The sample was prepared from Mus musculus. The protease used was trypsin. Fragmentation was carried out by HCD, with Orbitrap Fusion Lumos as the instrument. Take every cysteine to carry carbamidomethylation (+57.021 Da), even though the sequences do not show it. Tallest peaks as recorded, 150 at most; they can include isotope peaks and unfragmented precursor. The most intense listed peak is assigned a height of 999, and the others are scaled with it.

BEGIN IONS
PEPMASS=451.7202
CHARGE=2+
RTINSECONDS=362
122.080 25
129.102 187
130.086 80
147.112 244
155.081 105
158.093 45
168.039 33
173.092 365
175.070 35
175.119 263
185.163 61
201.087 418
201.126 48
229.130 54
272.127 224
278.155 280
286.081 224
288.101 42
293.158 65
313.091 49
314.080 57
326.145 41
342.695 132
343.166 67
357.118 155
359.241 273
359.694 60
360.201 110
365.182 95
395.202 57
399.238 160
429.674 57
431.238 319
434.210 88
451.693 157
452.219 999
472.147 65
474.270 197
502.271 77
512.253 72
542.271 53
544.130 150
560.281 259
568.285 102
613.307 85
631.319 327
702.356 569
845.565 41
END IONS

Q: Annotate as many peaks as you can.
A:
* 158.093 = y1-NH3
* 173.092 = a2
* 175.119 = y1
* 201.087 = b2
* 272.127 = b3
* 343.166 = b4
* 360.201 = y3
* 431.238 = y4
* 542.271 = y5-H2O
* 560.281 = y5
* 613.307 = y6-H2O
* 631.319 = y6
* 702.356 = y7

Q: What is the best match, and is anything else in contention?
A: AEAAEAANR
Confidence: 0.99

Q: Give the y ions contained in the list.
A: y1, y3, y4, y5, y6 and y7.